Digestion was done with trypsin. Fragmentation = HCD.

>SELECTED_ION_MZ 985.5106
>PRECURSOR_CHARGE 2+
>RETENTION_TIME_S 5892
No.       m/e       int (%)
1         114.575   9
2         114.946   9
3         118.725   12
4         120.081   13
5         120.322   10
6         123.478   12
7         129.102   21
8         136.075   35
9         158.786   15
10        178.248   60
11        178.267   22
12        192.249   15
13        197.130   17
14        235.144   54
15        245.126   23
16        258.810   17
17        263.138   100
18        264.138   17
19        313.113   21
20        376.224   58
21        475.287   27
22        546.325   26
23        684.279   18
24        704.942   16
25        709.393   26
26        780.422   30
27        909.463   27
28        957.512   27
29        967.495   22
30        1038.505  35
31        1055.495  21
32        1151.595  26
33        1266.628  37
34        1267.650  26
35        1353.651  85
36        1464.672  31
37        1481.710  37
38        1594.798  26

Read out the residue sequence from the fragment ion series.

A neutral mass of 1969.007 Da follows from the precursor at m/z 985.5106 with charge 2+.

For the y series, read from the C-terminus and start from water plus a proton (19.018):
y 475.287: +456.269 = a stretch that the mass alone does not identify
y 546.325: +71.038 = A
y 709.393: +163.068 = Y
y 780.422: +71.029 = A
y 909.463: +129.041 = E
y 1038.505: +129.042 = E
y 1151.595: +113.090 = L/I
y 1266.628: +115.033 = D
y 1353.651: +87.023 = S
y 1481.710: +128.059 = Q
y 1594.798: +113.088 = L/I
From the end of the y ladder to the whole peptide (MH+): 375.22 = a stretch that the mass alone does not identify

b series, N-terminal end first, starting from the mass of a proton (1.007):
b2 263.138: +262.131 = possibly V + Y (order not shown)
b3 376.224: +113.086 = L/I

Combined: (262.131 Da)LLQSDLEEAYA(456.269 Da). These steps give only the mass of each gap. Each L may be isoleucine.

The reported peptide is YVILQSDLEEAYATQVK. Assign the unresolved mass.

The gap of 262.131 is YV, calculated 262.132.
The gap of 456.269 is TQVK, calculated 456.270.
The peptide's calculated mass is 1969.004 Da.

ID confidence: 0.99
Fragment annotation: 263.138 is b2, 1353.651 is y12, 376.224 is b3, 235.144 is a2, 1266.628 is y11, 1481.710 is y13, 136.075 is immonium Y, 1038.505 is y9, 1464.672 is y13-NH3, 780.422 is y7, 909.463 is y8, 475.287 is y4, 709.393 is y6, 1151.595 is y10, 1594.798 is y14, 546.325 is y5, 245.126 is b2-H2O, 129.102 is y1-H2O